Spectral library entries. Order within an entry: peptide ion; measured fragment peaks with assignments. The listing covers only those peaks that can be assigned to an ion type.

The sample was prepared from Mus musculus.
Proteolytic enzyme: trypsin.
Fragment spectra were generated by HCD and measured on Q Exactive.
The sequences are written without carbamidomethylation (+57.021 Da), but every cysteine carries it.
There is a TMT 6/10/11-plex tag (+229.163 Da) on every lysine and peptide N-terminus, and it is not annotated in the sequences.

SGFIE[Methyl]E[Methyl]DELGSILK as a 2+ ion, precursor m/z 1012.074
* (230.170 : 100) <tag ion>
* (521.293 : 79) <b3>
* (376.276 : 75) <y1>
* (493.298 : 52) <a3>
* (634.377 : 45) <b4>
* (489.360 : 44) <y2>
* (374.224 : 32) <b2>
* (1035.520 : 31) <b7>
* (777.435 : 28) <b5>
* (317.203 : 24) <b1>
* (746.498 : 22) <y5>
* (606.382 : 21) <a4>
* (1164.564 : 16) <b8>
* (988.626 : 13) <y7>
* (859.582 : 13) <y6>
* (289.208 : 12) <a1>
* (602.444 : 11) <y3>
* (920.494 : 10) <b6>
* (689.475 : 10) <y4>
* (1389.766 : 7) <y10>
* (1103.651 : 6) <y8>
* (1421.700 : 6) <b11>
* (970.615 : 5) <y7-H2O>
* (346.229 : 5) <a2>
* (1277.649 : 5) <b9>
* (1334.666 : 5) <b10>
* (1404.699 : 5) <b11-H2O iso1>
* (120.081 : 5) <immonium F>
* (1403.690 : 4) <b11-H2O>
* (1003.066 : 4) <p-H2O^2>
* (1246.710 : 4) <y9>
* (749.441 : 4) <a5>
* (370.125 : 4) <internal E[Methyl]DE-H2O>
* (240.135 : 4) <internal LGS-H2O>
* (359.249 : 3) <y1-NH3>
* (245.077 : 3) <internal DE>
* (1137.566 : 3) <a8 iso1>
* (1517.777 : 3) <b12-H2O iso1>
* (1516.774 : 3) <b12-H2O>
* (384.141 : 3) <internal E[Methyl]E[Methyl]D-H2O>
* (1648.875 : 2) <b13 iso1>
* (1136.563 : 2) <a8>
* (1393.704 : 2) <a11>
* (402.151 : 2) <internal E[Methyl]E[Methyl]D>
* (892.500 : 2) <a6>
* (1503.852 : 2) <y11 iso1>
* (1502.844 : 2) <y11>
* (356.213 : 2) <b2-H2O>
* (671.468 : 2) <y4-H2O>
* (1647.869 : 2) <b13>
* (257.150 : 2) <internal IE[Methyl]>
* (728.487 : 2) <y5-H2O>
* (358.161 : 1) <internal DEL>
* (1371.760 : 1) <y10-H2O>
* (531.194 : 1) <internal E[Methyl]E[Methyl]DE>
* (1017.512 : 1) <b7-H2O>
* (258.145 : 1) <internal LGS>
* (173.129 : 1) <internal SI-CO>
* (201.124 : 1) <internal SI>
* (229.155 : 1) <internal IE[Methyl]-CO>
* (388.135 : 1) <internal E[Methyl]DE>
* (616.365 : 1) <b4-H2O>
* (318.183 : 1) <internal GFI>
* (503.280 : 1) <b3-H2O>
Conf.: 90%

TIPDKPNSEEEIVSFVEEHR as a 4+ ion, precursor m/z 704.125
* (507.324 : 100) <b5^2>
* (849.952 : 89) <b11^2>
* (230.171 : 80) <tag ion>
* (656.383 : 60) <b4>
* (903.433 : 48) <y7>
* (312.178 : 48) <y2>
* (175.119 : 43) <y1>
* (785.431 : 43) <b10^2>
* (120.081 : 42) <immonium F>
* (444.303 : 41) <b2>
* (570.264 : 32) <y4>
* (669.332 : 32) <y5>
* (331.218 : 30) <b1>
* (720.909 : 28) <b9^2>
* (207.113 : 22) <internal SF-CO>
* (426.292 : 21) <b2-H2O>
* (816.400 : 19) <y6>
* (102.056 : 19) <immonium E>
* (612.872 : 17) <b7^2>
* (1002.501 : 17) <y8>
* (441.221 : 16) <y3>
* (110.072 : 14) <immonium H>
* (241.082 : 13) <internal EE-H2O>
* (906.498 : 12) <b12^2>
* (259.093 : 11) <internal EE>
* (416.307 : 11) <a2>
* (235.108 : 8) <internal SF>
* (303.223 : 7) <a1>
* (570.342 : 6) <internal PDK>
* (991.040 : 6) <b14-NH3^2>
* (212.102 : 6) <internal PN>
* (840.946 : 5) <b11-H2O^2>
* (647.381 : 5) <b8-H2O^2>
* (158.093 : 5) <y1-NH3>
* (295.152 : 5) <y2-NH3>
* (294.167 : 5) <y2-H2O>
* (299.135 : 4) <internal PNS>
* (557.221 : 4) <internal PNSEE>
* (886.406 : 4) <y7-NH3>
* (281.125 : 4) <internal PNS-H2O>
* (217.082 : 4) <internal SE>
* (990.539 : 4) <b14-H2O^2>
* (686.266 : 3) <internal PNSEEE>
* (552.255 : 3) <y4-H2O>
* (335.168 : 3) <y5^2>
* (229.119 : 3) <internal VE>
Conf.: 99%

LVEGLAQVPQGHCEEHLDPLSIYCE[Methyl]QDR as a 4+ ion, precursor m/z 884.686
* (628.388 : 100) <b4>
* (741.472 : 93) <b5>
* (940.568 : 54) <b7>
* (812.509 : 52) <b6>
* (110.072 : 41) <immonium H>
* (1294.612 : 40) <y10>
* (230.171 : 39) <tag ion>
* (175.119 : 30) <y1>
* (343.255 : 28) <b1>
* (571.366 : 25) <b3>
* (442.323 : 25) <b2>
* (1084.475 : 22) <y8>
* (200.103 : 20) <internal AQ>
* (713.477 : 18) <a5>
* (183.150 : 17) <internal PL-CO>
* (1039.635 : 15) <b8>
* (101.072 : 13) <immonium Q>
* (721.293 : 11) <y5>
* (226.119 : 10) <internal PQ>
* (280.166 : 10) <internal PLS-H2O>
* (315.260 : 10) <a1>
* (997.442 : 9) <y7>
* (136.076 : 9) <immonium Y>
* (211.144 : 7) <internal PL>
* (912.571 : 7) <a7>
* (298.177 : 6) <internal PLS>
* (561.263 : 6) <y4>
* (1409.636 : 6) <y11>
* (556.183 : 6) <internal HCEE>
* (420.200 : 5) <internal PQGH>
* (709.273 : 5) <internal PQGHCE>
* (183.113 : 5) <internal LS-H2O>
* (580.231 : 5) <internal PQGHC>
* (283.141 : 5) <internal PQG>
* (366.178 : 4) <internal HLD>
* (195.088 : 4) <internal GH>
* (723.461 : 4) <b5-H2O>
* (418.204 : 4) <y3>
* (939.477 : 4) <b15^2 iso1>
* (158.093 : 4) <y1-NH3>
* (1197.554 : 4) <y9>
* (201.124 : 3) <internal LS>
* (249.099 : 3) <internal EH-H2O>
* (213.087 : 3) <internal DP>
* (414.329 : 3) <a2>
* (167.093 : 3) <internal GH-CO>
* (324.102 : 3) <internal YC>
* (198.124 : 3) <internal PQ-CO>
* (173.129 : 3) <internal LS-CO>
* (704.268 : 3) <y5-NH3>
* (267.109 : 3) <internal EH>
* (298.098 : 3) <internal HC>
* (1276.608 : 3) <y10-H2O>
* (938.977 : 3) <b15^2>
Conf.: 90%